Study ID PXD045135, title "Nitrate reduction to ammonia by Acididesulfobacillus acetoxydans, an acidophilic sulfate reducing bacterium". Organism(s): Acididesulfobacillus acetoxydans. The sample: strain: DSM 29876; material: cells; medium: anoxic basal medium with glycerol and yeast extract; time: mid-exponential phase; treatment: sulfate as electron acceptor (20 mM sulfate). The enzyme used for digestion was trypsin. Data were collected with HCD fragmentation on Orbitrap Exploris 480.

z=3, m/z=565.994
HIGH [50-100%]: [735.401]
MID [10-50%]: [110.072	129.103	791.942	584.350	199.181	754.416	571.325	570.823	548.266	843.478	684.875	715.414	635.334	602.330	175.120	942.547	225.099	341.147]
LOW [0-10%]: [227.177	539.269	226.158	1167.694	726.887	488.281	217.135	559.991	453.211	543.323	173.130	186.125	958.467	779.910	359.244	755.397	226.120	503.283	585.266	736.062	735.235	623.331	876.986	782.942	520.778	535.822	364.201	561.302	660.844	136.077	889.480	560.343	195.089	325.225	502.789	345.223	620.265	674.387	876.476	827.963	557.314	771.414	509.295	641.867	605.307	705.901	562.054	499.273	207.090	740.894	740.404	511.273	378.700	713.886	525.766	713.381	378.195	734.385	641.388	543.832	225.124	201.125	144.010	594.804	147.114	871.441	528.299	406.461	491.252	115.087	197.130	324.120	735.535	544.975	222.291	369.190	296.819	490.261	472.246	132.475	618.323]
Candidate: ILTVEHRLYPEAVR
Confidence in the match: 0.99
Explained intensity: 40%
Bond coverage: 9 of 13
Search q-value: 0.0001
Organism: Acididesulfobacillus acetoxydans
Assigned peaks: 110.072 H immonium, 136.077 Y immonium, 175.120 y1, 199.181 a2, 227.177 b2, 345.223 y3, 528.299 y13 3+, 559.991 parent-H2O 3+, 570.823 y9 2+, 571.325 y5, 635.334 y10 2+, 684.875 y11 2+, 726.887 y12-NH3 2+, 734.385 y6, 735.401 y12 2+, 782.942 y13-H2O 2+, 791.942 y13 2+
Likely interfering peptide: HSTGKPFPQDPKVQLNEAIR (4+, m/z 566.31): 225.099 b2, 359.244 y3, 488.281 y4, 602.330 y5, 715.414 y6, 843.478 y7, 942.547 y8, 1167.694 y10